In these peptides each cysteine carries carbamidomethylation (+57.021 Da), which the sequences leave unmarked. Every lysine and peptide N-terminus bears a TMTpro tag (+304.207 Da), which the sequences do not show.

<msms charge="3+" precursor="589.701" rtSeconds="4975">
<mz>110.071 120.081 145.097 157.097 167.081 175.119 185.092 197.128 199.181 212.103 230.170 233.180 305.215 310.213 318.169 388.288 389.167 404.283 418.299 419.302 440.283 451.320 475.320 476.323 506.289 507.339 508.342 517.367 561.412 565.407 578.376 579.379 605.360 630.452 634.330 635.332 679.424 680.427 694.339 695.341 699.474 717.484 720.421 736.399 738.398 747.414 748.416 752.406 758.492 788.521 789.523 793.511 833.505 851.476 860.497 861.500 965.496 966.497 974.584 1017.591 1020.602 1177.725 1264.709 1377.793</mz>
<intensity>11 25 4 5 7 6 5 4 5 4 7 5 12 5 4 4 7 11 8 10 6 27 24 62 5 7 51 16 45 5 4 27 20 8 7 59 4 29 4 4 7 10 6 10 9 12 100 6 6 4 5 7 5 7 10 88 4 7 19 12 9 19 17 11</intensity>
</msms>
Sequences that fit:
1. SNELLLLTAGK: 0.99
Molecular formula: C67[13C]14H141N15[15N]4O23; Theoretical neutral mass: 1766.0799 Da; Explained intensity: 46%; Backbone bonds with an ion: 9 of 10; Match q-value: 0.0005; Protein match: Similar to CG31122-PA (Predicted) (C9h2orf69, A6IP35); Location: 64-74; Order taken from the database: S1-N2
Ion assignments: intact tag = 305.215; y1 = 451.320; b2 = 506.289; y2 = 508.342; y3 = 579.379; b3 = 635.332; y10-H2O^2 = 679.424; y4 = 680.427; a4 = 720.421; b4 = 748.416; y5 = 793.511; a5 = 833.505; b5 = 861.500; b6 = 974.584

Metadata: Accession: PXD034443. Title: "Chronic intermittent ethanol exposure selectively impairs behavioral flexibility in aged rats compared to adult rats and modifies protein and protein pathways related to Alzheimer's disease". Sampled organism(s): Rattus norvegicus. Sample details: material: hippocampus; time: aged (70 weeks old at start); tmt mix: ethanol gavage and water gavage rats; fraction: 12. Enzymatic digestion was performed using trypsin. Note that the instrument was Q Exactive HF.